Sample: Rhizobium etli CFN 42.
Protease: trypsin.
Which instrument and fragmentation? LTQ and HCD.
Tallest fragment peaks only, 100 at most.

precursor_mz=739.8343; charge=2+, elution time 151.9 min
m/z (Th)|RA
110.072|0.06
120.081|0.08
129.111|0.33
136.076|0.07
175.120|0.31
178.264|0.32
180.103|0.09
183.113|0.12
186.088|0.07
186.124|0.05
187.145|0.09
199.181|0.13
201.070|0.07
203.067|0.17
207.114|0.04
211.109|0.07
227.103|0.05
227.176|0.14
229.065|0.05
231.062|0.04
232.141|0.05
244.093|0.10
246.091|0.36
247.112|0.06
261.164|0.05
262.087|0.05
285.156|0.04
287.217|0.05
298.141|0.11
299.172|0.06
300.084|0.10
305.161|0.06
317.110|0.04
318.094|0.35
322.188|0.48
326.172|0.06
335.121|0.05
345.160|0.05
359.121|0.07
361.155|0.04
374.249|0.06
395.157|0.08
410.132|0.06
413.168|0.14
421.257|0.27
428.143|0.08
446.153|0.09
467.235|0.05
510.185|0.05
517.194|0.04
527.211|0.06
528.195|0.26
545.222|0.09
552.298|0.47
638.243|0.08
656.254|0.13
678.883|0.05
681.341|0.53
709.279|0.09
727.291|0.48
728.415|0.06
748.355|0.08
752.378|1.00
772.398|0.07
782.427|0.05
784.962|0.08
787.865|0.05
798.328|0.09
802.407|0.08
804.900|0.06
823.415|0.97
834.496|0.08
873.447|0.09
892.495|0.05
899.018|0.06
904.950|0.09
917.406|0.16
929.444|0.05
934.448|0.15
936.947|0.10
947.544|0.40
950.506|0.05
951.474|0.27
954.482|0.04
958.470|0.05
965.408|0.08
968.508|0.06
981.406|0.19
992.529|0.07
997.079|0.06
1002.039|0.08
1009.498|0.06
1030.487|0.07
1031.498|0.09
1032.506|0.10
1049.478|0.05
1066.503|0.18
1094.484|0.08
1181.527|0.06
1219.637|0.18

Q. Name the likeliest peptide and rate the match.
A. [Gln->pyro-Glu]-QVSDDQAAEMVFR [99%]

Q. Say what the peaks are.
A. [(752.378, "y6"), (823.415, "y7"), (681.341, "y5"), (322.188, "y2"), (727.291, "b7"), (552.298, "y4"), (318.094, "SDD internal"), (175.120, "y1"), (421.257, "y3"), (951.474, "y8"), (528.195, "b5"), (1066.503, "y9"), (203.067, "SD internal"), (934.448, "y8-NH3"), (413.168, "b4"), (656.254, "b6"), (183.113, "a2"), (298.141, "b3"), (300.084, "SDD-H2O internal"), (244.093, "DQ internal"), (446.153, "SDDQ internal"), (798.328, "b8"), (709.279, "b7-H2O"), (638.243, "b6-H2O"), (395.157, "b4-H2O"), (120.081, "F immonium"), (211.109, "b2"), (359.121, "DDQ internal"), (305.161, "y2-NH3"), (1181.527, "y10"), (510.185, "b5-H2O"), (467.235, "y8-H2O^2+"), (1049.478, "y9-NH3"), (231.062, "DD internal")]

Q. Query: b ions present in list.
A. b2, b3, b4, b5, b6, b7 and b8.

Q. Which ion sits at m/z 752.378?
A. Peak at m/z 752.378, assigned y6: the last 6 residues (AEMVFR), charge 1+.

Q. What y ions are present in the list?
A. y1, y2, y3, y4, y5, y6, y7, y8, y9 and y10.

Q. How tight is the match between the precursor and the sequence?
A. From the calculated m/z, 739.8326, an error of +2.2 ppm follows.